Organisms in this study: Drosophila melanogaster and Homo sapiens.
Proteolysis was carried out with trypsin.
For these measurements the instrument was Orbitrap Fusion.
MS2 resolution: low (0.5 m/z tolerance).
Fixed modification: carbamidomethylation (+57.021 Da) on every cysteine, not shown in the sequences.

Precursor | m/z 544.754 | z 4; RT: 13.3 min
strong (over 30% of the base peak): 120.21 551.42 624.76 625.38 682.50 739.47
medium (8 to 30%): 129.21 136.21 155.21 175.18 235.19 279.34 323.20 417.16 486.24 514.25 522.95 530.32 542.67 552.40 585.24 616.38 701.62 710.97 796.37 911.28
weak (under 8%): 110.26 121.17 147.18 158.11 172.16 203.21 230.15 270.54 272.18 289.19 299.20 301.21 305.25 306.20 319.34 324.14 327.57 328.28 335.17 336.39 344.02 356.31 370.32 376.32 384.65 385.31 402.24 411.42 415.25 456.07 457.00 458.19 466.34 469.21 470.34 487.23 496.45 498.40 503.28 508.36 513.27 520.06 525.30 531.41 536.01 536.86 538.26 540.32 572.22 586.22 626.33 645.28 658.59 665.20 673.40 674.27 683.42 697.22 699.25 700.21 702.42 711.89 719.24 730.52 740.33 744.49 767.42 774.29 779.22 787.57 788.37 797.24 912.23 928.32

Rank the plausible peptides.
  ANHYVNGGDFGNREDQINR (confident)

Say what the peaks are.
{"imm. F": 120.21, "imm. Y": 136.21, "y1": 175.18, "y2": 289.19, "b3": 323.20, "y3": 402.24, "y10(3+)": 417.16, "b4-17": 469.21, "b4": 486.24, "b4 13C": 487.23, "y8(2+)": 522.95, "y4": 530.32, "y4 13C": 531.41, "y9(2+)": 551.42, "b5": 585.24, "b5 13C": 586.22, "y10(2+)": 624.76, "y5": 645.28, "y11(2+)": 682.50, "b6": 699.25, "y12(2+)": 710.97, "y13(2+)": 739.47, "y14(2+) or b8-17": 796.37, "b9": 928.32}

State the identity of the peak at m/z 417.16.
For m/z 417.16, the assignment is y10(3+): the last 10 residues (FGNREDQINR), charge 3+.

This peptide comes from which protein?
Large ribosomal subunit protein uL30 (RpL7, P32100, Drosophila melanogaster), residues 228 to 246.